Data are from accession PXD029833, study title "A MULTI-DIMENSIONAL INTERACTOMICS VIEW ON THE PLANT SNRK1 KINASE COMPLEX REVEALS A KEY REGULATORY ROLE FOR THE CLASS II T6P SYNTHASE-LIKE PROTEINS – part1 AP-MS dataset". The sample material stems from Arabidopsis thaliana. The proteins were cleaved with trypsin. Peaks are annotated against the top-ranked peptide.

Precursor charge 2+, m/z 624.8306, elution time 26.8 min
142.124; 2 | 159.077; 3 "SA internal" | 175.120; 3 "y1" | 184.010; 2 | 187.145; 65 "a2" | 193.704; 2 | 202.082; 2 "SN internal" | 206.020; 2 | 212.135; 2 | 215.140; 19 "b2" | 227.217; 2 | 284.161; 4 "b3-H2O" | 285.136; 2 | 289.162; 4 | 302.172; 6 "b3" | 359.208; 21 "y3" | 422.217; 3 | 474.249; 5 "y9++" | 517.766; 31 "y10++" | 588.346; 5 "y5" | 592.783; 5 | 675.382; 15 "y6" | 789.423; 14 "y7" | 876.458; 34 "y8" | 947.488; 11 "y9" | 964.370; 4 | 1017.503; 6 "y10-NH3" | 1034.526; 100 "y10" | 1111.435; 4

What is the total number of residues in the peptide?
Length: 12 residues.

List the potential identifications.
1) TISASNSTKPSR (99%)